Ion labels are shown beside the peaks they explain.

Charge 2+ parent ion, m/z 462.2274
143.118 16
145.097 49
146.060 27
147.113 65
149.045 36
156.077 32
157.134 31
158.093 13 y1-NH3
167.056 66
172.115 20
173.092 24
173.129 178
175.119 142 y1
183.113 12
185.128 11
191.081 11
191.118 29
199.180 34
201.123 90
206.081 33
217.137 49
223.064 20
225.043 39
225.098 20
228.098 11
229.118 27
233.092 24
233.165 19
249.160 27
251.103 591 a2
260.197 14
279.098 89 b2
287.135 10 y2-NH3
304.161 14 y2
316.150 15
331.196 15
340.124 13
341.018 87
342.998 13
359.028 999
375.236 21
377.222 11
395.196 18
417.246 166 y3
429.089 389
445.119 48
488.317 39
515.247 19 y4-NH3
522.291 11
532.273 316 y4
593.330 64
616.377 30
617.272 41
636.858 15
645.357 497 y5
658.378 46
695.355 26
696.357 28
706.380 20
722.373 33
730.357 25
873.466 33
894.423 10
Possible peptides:
1. DYLDLER: firm, 99%
PTMs: none | Elemental formula: C40H62N10O15 | Calculated monoisotopic mass: 922.4396 Da | Precursor mass error: +0.7 ppm | Matched intensity: 38% | Bond coverage: 5 of 6 | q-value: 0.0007

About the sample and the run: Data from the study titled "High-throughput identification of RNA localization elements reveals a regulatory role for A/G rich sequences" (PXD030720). The sample originates from Mus musculus. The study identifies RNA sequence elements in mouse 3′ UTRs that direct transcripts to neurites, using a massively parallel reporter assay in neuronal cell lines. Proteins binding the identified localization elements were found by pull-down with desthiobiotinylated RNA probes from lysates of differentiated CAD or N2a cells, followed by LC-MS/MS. The digestion used trypsin. Source instrument: Q Exactive HF. Note that fragments of known charge are reported as if singly charged.